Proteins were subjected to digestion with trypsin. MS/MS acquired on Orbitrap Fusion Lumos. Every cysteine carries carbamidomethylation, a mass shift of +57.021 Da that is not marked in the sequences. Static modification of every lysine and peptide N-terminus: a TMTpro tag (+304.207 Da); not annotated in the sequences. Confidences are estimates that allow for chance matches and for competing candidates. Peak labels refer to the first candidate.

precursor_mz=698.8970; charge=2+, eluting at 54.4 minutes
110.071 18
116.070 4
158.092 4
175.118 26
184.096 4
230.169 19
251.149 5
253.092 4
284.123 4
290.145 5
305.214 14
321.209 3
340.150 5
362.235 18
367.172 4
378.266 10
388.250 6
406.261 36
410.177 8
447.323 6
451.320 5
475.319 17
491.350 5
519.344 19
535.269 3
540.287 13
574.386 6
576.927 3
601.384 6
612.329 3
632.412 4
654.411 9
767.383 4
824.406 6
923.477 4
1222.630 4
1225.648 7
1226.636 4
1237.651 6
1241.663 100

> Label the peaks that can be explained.
175.118 → y1
290.145 → y2
540.287 → y4
362.235 → b1
475.319 → b2
574.386 → b3
158.092 → y1-NH3
410.177 → y3-NH3
447.323 → a2
284.123 → int(GPE)
110.071 → immonium H
305.214 → cleaved tag

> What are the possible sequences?
1. GLVGPELHDR (prob. 0.99)